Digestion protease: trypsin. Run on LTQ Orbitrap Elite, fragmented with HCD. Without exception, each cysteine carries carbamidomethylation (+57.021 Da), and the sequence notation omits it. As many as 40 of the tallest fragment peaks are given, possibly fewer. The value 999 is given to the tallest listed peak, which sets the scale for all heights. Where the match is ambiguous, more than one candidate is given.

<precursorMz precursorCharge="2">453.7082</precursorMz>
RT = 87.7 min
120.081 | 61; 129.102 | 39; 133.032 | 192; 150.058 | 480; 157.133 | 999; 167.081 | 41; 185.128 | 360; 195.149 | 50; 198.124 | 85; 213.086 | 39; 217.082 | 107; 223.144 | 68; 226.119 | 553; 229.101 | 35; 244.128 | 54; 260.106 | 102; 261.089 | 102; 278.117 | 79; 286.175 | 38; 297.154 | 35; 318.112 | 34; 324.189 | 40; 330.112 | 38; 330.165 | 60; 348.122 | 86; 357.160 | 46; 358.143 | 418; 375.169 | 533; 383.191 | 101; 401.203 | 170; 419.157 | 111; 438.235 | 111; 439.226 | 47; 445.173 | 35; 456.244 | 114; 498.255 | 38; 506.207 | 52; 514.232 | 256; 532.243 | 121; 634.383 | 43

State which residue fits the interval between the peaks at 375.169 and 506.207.
The match is methionine (M): gap 131.038, residue mass 131.040.

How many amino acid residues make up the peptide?
8 amino acid residues.

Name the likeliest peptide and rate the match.
ALTDMPQM, 99%

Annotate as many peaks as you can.
157.133 [a2], 226.119 [int(PQ)], 375.169 [y3], 150.058 [y1], 358.143 [y3-NH3], 185.128 [b2], 514.232 [b5-H2O], 401.203 [b4], 532.243 [b5], 217.082 [int(TD)], 261.089 [y2-NH3], 260.106 [y2-H2O], 383.191 [b4-H2O], 348.122 [int(TDM)], 198.124 [int(PQ-CO)], 278.117 [y2], 330.165 [int(LTD)], 506.207 [y4], 357.160 [y3-H2O], 286.175 [b3], 330.112 [int(TDM-H2O)], 445.173 [int(TDMP)], 229.101 [int(MP)]

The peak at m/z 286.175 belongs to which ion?
Ion b3 is the peak at m/z 286.175: the first 3 residues (ALT), charge 1+.

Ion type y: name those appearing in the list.
y1, y2, y3 and y4.